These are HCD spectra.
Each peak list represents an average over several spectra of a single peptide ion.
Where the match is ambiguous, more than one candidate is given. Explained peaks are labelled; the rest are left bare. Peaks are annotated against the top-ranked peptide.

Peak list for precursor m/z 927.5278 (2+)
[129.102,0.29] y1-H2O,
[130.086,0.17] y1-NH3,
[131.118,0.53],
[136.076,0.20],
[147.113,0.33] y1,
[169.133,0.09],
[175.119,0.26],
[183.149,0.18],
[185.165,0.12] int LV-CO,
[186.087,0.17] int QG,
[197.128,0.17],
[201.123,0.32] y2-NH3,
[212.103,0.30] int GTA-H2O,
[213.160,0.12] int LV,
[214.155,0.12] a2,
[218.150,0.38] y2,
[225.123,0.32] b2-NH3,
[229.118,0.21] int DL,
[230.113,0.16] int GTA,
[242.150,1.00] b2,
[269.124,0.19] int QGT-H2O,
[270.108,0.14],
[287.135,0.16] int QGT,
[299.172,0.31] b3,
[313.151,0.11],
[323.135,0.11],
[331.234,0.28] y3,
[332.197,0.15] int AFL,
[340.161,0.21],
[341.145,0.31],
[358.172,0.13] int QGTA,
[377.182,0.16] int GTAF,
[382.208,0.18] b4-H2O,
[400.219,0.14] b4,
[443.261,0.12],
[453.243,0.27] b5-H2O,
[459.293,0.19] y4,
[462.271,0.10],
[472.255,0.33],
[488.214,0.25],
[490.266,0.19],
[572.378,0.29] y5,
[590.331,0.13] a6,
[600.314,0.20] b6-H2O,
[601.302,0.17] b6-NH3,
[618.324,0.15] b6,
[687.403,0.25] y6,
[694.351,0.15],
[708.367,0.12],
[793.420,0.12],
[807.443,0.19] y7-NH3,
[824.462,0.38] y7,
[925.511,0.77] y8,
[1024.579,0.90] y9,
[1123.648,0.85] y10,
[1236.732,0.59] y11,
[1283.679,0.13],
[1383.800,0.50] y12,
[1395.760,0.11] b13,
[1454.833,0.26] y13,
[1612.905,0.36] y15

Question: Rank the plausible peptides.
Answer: LQGTAFLVVTHDLQLAK
Confidence in the match: secure, 99%

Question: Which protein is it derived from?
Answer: Lipoprotein-releasing system ATP-binding protein LolD (lolD, P75957), residues 194 to 210.

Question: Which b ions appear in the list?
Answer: b2, b3, b4, b6 and b13.